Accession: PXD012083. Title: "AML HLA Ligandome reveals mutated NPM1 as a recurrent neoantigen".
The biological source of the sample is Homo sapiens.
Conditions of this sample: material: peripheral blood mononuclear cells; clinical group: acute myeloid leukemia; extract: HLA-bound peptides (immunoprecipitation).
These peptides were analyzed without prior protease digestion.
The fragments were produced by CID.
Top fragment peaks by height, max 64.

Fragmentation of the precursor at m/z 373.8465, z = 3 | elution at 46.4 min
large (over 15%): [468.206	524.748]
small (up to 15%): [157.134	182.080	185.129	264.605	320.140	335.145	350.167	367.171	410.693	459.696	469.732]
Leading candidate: ALDQNKMHY
Match confidence: 99%
Elemental formula: C48H74N14O15S
Calculated monoisotopic mass: 1118.5179 Da
Matched intensity: 91%
Bond coverage: 4 of 8
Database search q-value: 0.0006
Source protein: Mast cell carboxypeptidase A (CPA3, P15088)
Organism: Homo sapiens
Measured neutral mass: 1118.518 Da
Order taken from the database: Q4-H8
Peak annotations:
157.13	a2
182.08	y1
185.13	b2
350.17	y8+++
410.69	y6++
459.70	y7-NH3++
468.21	y7++
469.73	b8++
524.75	y8++